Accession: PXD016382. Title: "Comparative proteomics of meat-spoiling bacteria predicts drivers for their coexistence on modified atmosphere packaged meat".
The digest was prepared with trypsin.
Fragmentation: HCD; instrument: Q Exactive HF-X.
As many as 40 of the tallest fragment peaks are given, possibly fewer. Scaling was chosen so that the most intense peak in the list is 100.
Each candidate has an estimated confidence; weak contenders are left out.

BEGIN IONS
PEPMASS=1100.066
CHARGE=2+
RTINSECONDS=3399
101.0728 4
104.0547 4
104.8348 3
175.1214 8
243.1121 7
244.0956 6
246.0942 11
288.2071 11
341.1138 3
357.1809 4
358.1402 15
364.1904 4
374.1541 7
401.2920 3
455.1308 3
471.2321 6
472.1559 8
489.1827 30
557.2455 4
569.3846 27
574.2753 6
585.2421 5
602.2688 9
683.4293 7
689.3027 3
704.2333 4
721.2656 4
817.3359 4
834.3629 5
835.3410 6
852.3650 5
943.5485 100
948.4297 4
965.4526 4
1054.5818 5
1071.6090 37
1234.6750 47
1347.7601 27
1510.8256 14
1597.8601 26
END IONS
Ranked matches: {"MNQDISYLYQPYNPAILR": "99%"}
Monoisotopic mass: 2198.0830 Da
Share of listed intensity explained: 94%
Bond coverage: 14 of 17
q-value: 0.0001
Residues the ladder does not order: M1-N2, P11-Y12, P14-A15
Fragment assignments: [(943.55, "y8"), (1234.68, "y10"), (1071.61, "y9"), (489.18, "b4"), (1347.76, "y11"), (569.38, "y5"), (1597.86, "y13"), (358.14, "int(NQD)"), (1510.83, "y12"), (288.21, "y2"), (246.09, "b2"), (602.27, "b5"), (472.16, "b4-NH3"), (175.12, "y1"), (374.15, "b3"), (683.43, "y6"), (243.11, "int(NQ)"), (574.28, "a5"), (244.10, "int(QD)"), (835.34, "b7-NH3"), (1054.58, "y9-NH3"), (852.37, "b7"), (834.36, "b7-H2O"), (585.24, "b5-NH3"), (357.18, "int(QDI)"), (965.45, "b8"), (101.07, "immonium Q"), (104.05, "immonium M"), (364.19, "int(ISY)"), (948.43, "b8-NH3"), (401.29, "y3"), (689.30, "b6")]